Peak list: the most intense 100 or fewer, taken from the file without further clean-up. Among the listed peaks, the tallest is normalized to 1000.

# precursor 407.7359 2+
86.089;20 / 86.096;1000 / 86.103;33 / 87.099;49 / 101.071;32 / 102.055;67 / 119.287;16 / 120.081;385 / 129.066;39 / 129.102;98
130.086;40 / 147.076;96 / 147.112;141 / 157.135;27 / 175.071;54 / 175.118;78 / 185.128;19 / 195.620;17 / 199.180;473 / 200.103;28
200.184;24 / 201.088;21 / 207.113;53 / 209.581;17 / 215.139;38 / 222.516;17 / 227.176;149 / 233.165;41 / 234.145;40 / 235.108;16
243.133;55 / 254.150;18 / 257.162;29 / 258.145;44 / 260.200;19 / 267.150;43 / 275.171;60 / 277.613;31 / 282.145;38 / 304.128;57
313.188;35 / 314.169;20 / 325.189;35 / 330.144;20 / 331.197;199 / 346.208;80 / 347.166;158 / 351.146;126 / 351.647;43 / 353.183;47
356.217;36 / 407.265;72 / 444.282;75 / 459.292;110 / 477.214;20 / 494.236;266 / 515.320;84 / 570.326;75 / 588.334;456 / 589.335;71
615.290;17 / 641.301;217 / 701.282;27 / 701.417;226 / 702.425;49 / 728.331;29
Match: EGLALPSK
Confidence: very high, 98%
Mods: none
Formula: C36H63N9O12
Annotation:
86.096 → imm. L/I
87.099 → imm. L/I isotope
102.055 → a1+
129.102 → y1-H2O+
130.086 → y1-NH3+
147.112 → y1+
234.145 → y2+
282.145 → b3-H2O+
313.188 → y3-H2O+
314.169 → y3-NH3+
331.197 → y3+
353.183 → b4-H2O+
444.282 → y4+
515.320 → y5+

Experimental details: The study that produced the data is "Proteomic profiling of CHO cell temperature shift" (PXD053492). Derived from Cricetulus griseus. Conditions of this sample: strain: CHO-K1 (monoclonal antibody producing); material: cells; medium: SFM-II; treatment: 37 °C (no shift). Digestion of the proteins employed trypsin. Run on Orbitrap Eclipse, fragmented with HCD.